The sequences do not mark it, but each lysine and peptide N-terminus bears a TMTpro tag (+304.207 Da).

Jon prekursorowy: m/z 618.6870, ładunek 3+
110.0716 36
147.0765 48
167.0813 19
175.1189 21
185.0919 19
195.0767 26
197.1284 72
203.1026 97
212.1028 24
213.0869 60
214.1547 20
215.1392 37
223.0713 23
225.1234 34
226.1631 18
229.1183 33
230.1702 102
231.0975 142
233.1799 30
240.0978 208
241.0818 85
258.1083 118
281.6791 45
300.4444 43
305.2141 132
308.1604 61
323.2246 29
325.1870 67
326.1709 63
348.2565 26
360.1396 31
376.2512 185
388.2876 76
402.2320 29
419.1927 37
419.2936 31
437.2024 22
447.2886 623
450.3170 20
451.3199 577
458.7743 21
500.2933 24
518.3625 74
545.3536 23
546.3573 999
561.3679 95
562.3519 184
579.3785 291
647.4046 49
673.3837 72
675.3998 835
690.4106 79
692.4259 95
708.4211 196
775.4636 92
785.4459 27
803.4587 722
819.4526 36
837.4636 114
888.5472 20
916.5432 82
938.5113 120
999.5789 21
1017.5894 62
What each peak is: 546.3573 = b3, 675.3998 = b4, 803.4587 = b5, 447.2886 = b2, 451.3199 = y1, 579.3785 = y2, 240.0978 = internal-EQ-H2O, 708.4211 = y3, 376.2512 = b1, 562.3519 = y2-NH3, 231.0975 = internal-TE, 305.2141 = tag ion, 938.5113 = y5, 258.1083 = internal-EQ, 837.4636 = y4, 203.1026 = internal-TE-CO, 561.3679 = y2-H2O, 775.4636 = a5, 916.5432 = b6, 690.4106 = y3-H2O, 518.3625 = a3, 197.1284 = internal-LT-H2O, 1017.5894 = b7, 213.0869 = internal-TE-H2O, 647.4046 = a4, 281.6791 = y2-NH3(2+), 215.1392 = internal-LT, 819.4526 = y4-H2O, 229.1183 = internal-VE, 360.1396 = internal-TEE, 419.2936 = a2, 785.4459 = b5-H2O, 348.2565 = a1, 999.5789 = b7-H2O, 888.5472 = a6, 226.1631 = y1(2+)
Ranked matches:
1. AAVEQLTEEQK [99%]
Modified residues: only the fixed ones
Explained intensity: 85%
Source protein: Troponin C, slow skeletal and cardiac muscles (TNNC1, P63316)
Position in protein: 7-17
Taxon: Homo sapiens
Measured neutral mass: 1853.039 Da
Residues the ladder does not order: none

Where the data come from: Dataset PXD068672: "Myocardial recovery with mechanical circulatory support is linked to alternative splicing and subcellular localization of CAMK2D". Organism of origin: Homo sapiens. SP3 digestion with Lys-C/trypsin, serial TiO2 then Fe-NTA phosphopeptide enrichment, TMTpro labelling, high-pH reversed-phase fractionation into 12 fractions, nanoLC C18 on Q Exactive HF-X, MS2 by HCD. Recorded for this sample: material: left ventricular myocardium. Proteins were proteolysed with trypsin. The experiment used Q Exactive HF-X as its mass spectrometer. The peak lists were processed by MaxQuant, which moves fragments of known charge to their 1+ m/z.